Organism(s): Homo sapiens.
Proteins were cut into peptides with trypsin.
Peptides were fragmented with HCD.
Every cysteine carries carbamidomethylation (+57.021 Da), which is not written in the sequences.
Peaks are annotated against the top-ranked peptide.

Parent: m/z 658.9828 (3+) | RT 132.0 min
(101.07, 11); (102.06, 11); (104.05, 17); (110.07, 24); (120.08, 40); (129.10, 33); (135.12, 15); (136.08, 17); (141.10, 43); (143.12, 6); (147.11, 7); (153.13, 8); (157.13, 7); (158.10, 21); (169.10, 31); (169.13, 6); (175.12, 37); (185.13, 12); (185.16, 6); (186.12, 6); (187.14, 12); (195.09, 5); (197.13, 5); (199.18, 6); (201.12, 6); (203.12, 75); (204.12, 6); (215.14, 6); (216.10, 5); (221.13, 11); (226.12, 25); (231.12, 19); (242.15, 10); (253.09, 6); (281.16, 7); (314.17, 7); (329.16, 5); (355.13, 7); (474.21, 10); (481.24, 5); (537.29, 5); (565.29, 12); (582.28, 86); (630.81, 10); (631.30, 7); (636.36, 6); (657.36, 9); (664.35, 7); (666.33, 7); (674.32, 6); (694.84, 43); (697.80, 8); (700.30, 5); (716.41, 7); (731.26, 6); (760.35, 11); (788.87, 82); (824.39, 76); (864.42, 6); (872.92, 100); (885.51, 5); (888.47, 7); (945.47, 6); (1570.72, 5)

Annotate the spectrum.
102.06: Imm-E
104.05: Imm-M
141.10: internal-PA-CO
169.10: internal-PA
169.13: internal-VP-CO
175.12: y1
197.13: internal-VP
203.12: a2
226.12: internal-PAG
231.12: b2
242.15: internal-AGL
481.24: y8^2+
582.28: y17^3+
630.81: y11^2+
666.33: y12^2+
674.32: y6
694.84: y13^2+
788.87: y15^2+
824.39: y16^2+
872.92: y17^2+

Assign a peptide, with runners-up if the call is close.
MVPAGMGAGLERMGPVMDR
Conf.: 0.99